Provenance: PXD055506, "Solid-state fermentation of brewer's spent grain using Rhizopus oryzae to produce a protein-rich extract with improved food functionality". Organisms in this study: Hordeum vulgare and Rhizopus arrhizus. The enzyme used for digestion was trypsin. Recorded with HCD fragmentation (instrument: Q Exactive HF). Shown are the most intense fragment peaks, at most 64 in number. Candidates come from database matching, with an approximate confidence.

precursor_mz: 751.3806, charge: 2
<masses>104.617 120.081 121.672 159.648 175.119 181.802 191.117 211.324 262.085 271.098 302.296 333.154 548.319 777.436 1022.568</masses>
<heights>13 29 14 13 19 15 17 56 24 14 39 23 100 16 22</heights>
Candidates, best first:
1) AFNM(ox)FVLDPIYR | highly likely
Mods: oxidation on M4; Chemical formula: C71H104N16O18S; Monoisotopic mass: 1500.7435 Da; Precursor error: +2.1 ppm; Bonds covered: 4 of 11; Source protein: Elongation factor 2 (G6F64_013654, A0A9P7BJQ2); Species: Rhizopus oryzae; Measured neutral mass: 1500.747 Da; Order not shown by the fragments: A1-N3, F5-D8, P9-Y11
Peak identities: 120.081 is F immonium | 175.119 is y1 | 191.117 is a2 | 262.085 is int NM(ox) | 333.154 is b3 | 548.319 is y4 | 1022.568 is y8